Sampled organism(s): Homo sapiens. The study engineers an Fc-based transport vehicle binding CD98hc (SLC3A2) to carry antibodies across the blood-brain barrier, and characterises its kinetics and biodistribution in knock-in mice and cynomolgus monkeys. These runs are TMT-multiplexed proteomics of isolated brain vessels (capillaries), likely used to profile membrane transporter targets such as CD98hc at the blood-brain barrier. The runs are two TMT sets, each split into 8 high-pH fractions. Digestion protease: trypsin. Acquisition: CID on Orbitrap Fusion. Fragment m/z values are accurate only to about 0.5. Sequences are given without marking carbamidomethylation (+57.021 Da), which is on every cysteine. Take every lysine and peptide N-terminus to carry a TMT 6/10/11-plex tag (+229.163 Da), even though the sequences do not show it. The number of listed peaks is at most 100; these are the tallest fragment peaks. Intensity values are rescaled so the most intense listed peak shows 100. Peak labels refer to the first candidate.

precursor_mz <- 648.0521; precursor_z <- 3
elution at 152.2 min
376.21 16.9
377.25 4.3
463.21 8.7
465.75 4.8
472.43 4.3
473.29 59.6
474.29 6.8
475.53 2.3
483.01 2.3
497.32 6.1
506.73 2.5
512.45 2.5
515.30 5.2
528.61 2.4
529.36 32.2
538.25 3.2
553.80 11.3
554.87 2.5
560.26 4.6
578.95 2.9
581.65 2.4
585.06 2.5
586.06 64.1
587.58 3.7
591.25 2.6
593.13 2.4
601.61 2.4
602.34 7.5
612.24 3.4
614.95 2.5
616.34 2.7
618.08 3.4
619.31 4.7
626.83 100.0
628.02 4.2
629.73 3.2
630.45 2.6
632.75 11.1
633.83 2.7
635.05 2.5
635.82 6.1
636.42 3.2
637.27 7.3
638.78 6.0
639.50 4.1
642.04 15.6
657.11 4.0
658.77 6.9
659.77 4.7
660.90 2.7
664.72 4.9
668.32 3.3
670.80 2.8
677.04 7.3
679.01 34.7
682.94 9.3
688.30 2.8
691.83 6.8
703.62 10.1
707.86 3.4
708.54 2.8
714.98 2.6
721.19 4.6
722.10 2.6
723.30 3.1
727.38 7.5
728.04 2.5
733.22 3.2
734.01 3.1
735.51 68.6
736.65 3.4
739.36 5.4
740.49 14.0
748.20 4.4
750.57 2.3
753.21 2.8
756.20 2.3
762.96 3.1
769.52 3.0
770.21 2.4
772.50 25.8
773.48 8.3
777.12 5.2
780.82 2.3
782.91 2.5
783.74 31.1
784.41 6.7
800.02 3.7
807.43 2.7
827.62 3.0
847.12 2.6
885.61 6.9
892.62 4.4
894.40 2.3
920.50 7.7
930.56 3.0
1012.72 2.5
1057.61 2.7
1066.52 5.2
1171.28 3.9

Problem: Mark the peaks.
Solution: 376.21 [y1], 473.29 [y2], 529.36 [b7^2], 586.06 [b8^2], 642.04 [prec-H2O^3], 679.01 [b9^2], 772.50 [y4], 773.48 [y4 M+1], 783.74 [y11^2 or b11^2], 807.43 [b5], 885.61 [y5], 920.50 [b6], 1057.61 [b7]

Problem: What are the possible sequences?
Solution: M[Oxidation]PLYGLHLWLPK
Estimated probability: 99%